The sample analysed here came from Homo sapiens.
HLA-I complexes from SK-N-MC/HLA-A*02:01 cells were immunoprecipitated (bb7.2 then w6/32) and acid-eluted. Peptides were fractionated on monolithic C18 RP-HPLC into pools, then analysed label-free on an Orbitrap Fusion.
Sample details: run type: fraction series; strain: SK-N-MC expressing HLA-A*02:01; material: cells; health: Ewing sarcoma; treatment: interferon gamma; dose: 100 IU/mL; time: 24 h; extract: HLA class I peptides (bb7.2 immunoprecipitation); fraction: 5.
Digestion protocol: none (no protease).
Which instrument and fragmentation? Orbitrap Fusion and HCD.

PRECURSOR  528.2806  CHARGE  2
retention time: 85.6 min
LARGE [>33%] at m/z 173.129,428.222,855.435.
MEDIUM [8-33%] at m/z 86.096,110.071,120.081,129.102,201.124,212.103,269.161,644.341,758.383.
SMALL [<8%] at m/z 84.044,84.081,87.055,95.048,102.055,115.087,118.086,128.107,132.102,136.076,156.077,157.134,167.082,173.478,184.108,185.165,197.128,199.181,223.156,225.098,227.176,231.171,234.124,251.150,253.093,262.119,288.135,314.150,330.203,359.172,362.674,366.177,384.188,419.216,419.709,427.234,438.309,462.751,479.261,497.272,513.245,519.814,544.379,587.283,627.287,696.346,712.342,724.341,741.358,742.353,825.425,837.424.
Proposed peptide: SLPNFLDHI
ID confidence: almost certain, 99%
Also possible: none found
PTMs: none
Intensity explained: 84%
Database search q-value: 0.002
Protein's organism: Homo sapiens
Order taken from the database: S1-L2
Fragment matches: {"428.22": "y7^2", "173.13": "a2", "855.44": "y7", "86.10": "immonium L/I", "201.12": "b2", "110.07": "immonium H", "212.10": "internal PN", "758.38": "y6", "269.16": "y2", "120.08": "immonium F", "644.34": "y5", "724.34": "internal PNFLDH", "384.19": "y3", "253.09": "internal DH", "359.17": "internal PNF", "587.28": "internal PNFLD", "419.71": "y7-NH3^2", "132.10": "y1", "497.27": "y4", "366.18": "y3-H2O", "87.06": "immonium N", "184.11": "internal PN-CO", "741.36": "y6-NH3", "419.22": "y7-H2O^2", "234.12": "internal NF-CO", "251.15": "y2-H2O", "837.42": "y7-H2O", "225.10": "internal DH-CO", "262.12": "internal NF", "513.25": "internal FLDH", "479.26": "y4-H2O"}